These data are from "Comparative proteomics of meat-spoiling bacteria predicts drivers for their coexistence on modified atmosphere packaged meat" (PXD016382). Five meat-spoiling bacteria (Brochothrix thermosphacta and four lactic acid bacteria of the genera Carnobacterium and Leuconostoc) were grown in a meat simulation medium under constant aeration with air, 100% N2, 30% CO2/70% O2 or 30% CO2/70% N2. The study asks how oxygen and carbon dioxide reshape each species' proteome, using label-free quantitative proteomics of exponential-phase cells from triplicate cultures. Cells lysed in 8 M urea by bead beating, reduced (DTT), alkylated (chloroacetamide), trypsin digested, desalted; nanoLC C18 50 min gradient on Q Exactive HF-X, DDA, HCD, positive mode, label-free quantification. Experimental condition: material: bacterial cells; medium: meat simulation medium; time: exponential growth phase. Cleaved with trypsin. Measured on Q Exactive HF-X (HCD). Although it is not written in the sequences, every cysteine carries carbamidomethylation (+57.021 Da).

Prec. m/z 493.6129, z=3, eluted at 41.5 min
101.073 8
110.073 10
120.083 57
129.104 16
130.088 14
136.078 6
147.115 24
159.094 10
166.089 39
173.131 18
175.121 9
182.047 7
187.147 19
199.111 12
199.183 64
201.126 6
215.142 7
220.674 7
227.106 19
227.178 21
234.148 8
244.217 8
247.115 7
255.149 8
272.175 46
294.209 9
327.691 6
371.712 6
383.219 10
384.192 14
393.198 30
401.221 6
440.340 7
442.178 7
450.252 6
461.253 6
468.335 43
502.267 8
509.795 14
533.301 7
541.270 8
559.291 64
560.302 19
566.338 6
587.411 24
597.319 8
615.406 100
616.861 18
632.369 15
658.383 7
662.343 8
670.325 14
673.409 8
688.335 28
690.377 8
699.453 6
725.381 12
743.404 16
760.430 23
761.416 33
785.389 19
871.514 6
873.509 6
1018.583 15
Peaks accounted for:
147.115	y1
871.514	y8
1018.583	y9
509.795	y9^2+
566.338	y10^2+
616.861	y11^2+
690.377	y12^2+
247.115	b2
461.253	b4
129.104	y1-18
130.088	y1-17
658.383	y12-64^2+
120.083	imm(F)
Candidates: {"VM(+15.99)TIFGTRPEAIK": "99%"}
Mods: oxidation on M2
Molecular formula: C66H111N17O19S
Bonds covered: 6 of 12
Measured neutral mass: 1477.817 Da
Stretches of unproven order: G6-I12